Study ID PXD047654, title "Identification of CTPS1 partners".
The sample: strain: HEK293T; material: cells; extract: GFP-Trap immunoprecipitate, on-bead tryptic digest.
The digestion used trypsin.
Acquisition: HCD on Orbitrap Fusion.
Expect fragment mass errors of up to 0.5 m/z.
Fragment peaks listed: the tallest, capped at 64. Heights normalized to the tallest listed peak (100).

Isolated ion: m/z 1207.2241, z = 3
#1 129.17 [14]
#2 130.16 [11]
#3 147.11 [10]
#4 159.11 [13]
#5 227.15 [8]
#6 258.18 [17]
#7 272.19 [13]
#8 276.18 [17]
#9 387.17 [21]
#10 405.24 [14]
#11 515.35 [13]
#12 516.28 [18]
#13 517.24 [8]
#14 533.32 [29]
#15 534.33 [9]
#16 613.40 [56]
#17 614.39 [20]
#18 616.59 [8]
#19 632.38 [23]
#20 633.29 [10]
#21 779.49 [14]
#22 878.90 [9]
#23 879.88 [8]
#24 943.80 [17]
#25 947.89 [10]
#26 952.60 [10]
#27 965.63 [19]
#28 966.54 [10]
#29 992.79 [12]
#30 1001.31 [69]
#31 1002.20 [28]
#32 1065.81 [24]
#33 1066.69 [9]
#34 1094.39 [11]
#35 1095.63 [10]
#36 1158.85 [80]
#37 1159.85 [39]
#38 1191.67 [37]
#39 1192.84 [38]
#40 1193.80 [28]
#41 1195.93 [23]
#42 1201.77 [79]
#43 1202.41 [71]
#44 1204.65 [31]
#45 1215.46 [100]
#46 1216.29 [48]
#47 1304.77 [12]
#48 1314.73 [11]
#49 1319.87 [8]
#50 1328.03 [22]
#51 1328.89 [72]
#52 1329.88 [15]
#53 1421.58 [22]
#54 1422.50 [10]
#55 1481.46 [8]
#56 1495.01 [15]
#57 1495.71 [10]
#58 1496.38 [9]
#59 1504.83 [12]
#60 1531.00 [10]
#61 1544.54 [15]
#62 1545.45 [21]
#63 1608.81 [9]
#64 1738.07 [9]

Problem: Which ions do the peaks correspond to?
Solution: b20^2 at 1215.46, b19^2 or b28^3 at 1158.85, b16^2 at 1001.31, b5 at 613.40, y9 at 1191.67, y4 at 533.32, b17^2 at 1065.81, y5 at 632.38, b22^2 at 1328.03, b23^2 at 1421.58, y3-H2O at 387.17, y7 at 965.63, y4-NH3 at 516.28, b15^2 at 943.80, y2 at 276.18, y2-H2O at 258.18, b24^2 at 1495.01, b25^2 at 1544.54, y6 at 779.49, a1 or y1-H2O at 129.17, y3 at 405.24, b2 at 272.19, y4-H2O at 515.35, W immonium at 159.11, y10 at 1304.77, b18^2 or y8 at 1094.39, y1 at 147.11, b23^3 at 947.89, y5 M+1 at 633.29, y7 M+1 at 966.54, y4 M+1 at 534.33, b14^2 at 878.90, b10^2 at 616.59, y4-NH3 M+1 at 517.24, b22-NH3^2 at 1319.87

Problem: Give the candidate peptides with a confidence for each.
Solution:
  RDLIDNSFNRYTFNEDEGELPEWFVQEEK (0.99)

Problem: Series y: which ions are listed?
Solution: y1, y2, y3, y4, y5, y6, y7, y9 and y10.